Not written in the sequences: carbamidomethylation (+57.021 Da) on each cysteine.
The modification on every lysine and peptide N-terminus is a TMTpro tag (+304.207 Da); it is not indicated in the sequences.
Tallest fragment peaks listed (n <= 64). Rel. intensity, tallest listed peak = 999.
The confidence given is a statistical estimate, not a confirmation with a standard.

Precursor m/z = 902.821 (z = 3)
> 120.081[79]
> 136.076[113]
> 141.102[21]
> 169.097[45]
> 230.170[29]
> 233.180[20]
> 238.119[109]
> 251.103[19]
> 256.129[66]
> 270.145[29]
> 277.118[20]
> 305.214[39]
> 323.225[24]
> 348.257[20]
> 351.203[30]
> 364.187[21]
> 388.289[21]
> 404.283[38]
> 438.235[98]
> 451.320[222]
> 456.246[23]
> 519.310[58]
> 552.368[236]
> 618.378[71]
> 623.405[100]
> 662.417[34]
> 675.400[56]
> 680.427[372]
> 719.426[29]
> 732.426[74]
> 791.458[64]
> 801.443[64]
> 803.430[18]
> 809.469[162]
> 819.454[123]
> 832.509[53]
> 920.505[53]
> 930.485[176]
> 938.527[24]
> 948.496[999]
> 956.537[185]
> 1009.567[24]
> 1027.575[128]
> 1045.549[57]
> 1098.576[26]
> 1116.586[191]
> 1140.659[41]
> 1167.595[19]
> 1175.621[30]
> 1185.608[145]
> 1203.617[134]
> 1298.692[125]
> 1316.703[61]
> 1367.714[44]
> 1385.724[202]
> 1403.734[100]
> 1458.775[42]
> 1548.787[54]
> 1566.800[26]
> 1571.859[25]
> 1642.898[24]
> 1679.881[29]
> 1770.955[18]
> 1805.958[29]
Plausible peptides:
1) VDVGGSEPASLSYLAFEGATK (prob. 0.99)
Molecular formula: C109[13C]14H194N24[15N]4O39
Calculated monoisotopic mass: 2705.4409 Da
Precursor neutral mass: 2705.441 Da
Stretches of unproven order: none
What each peak is: 451.320 -> y1 | 552.368 -> y2 | 623.405 -> y3 | 680.427 -> y4 | 809.469 -> y5 | 956.537 -> y6 | 1027.575 -> y7 | 1140.659 -> y8 | 404.283 -> b1 | 519.310 -> b2 | 618.378 -> b3 | 675.400 -> b4 | 732.426 -> b5 | 819.454 -> b6 | 948.496 -> b7 | 1045.549 -> b8 | 1116.586 -> b9 | 1203.617 -> b10 | 1316.703 -> b11 | 1403.734 -> b12 | 1566.800 -> b13 | 1679.881 -> b14 | 662.417 -> y4-H2O | 791.458 -> y5-H2O | 938.527 -> y6-H2O | 1009.567 -> y7-H2O | 801.443 -> b6-H2O | 930.485 -> b7-H2O | 1098.576 -> b9-H2O | 1185.608 -> b10-H2O | 1298.692 -> b11-H2O | 1385.724 -> b12-H2O | 1548.787 -> b13-H2O | 920.505 -> a7 | 1175.621 -> a10 | 141.102 -> internal PA-CO | 169.097 -> internal PA | 238.119 -> internal PAS-H2O | 251.103 -> internal SY | 256.129 -> internal PAS | 277.118 -> internal FE | 364.187 -> internal LSY | 456.246 -> internal PASLS | 120.081 -> immonium F | 136.076 -> immonium Y | 305.214 -> intact tag

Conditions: Organism(s): Rattus norvegicus. The protease used was trypsin. Instrument | Q Exactive HF.